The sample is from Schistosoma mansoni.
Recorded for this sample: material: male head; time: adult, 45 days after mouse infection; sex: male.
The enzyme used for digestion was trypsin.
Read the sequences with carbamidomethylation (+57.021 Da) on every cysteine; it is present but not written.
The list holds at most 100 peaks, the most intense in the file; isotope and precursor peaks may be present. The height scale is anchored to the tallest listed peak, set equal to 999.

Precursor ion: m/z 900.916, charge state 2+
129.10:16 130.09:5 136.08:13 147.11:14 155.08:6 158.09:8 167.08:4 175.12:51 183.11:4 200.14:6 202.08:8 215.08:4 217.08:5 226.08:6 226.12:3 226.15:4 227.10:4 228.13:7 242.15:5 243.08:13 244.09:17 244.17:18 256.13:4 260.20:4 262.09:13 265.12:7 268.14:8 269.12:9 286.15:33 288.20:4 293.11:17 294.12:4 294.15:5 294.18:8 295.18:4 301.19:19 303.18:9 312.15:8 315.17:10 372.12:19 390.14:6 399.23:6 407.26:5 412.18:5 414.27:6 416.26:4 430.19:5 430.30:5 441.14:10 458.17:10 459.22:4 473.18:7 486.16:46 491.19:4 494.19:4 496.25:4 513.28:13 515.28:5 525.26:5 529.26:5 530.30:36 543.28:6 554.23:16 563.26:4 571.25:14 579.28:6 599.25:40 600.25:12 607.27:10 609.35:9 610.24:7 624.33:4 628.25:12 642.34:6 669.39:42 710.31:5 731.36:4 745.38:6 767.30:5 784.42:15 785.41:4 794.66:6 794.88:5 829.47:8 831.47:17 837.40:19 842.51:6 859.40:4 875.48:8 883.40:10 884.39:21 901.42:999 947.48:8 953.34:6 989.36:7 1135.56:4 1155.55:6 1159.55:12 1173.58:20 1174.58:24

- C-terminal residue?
  K, that is, lysine.

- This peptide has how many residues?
  Length: 16 residues.

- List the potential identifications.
  - TCQTHPEYN[+0.9840]GPTLGPK 99%

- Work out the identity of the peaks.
  - 129.10: y1-H2O+
- 130.09: y1-NH3+
- 136.08: imm Y
- 147.11: y1+
- 226.15: y2-H2O+
- 244.17: y2+
- 256.13: internal GPT
- 262.09: b2+
- 301.19: y3+
- 390.14: b3+
- 414.27: y4+
- 473.18: b4-H2O+
- 491.19: b4+
- 600.25: a5+
- 610.24: b5-H2O+
- 628.25: b5+
- 669.39: y7+
- 784.42: y8+
- 785.41: y8+ isotope
- 947.48: y9+
- 1155.55: y11-H2O+
- 1173.58: y11+
- 1174.58: y11+ isotope

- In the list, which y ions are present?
  y1, y2, y3, y4, y7, y8, y9 and y11.

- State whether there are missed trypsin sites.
  Zero.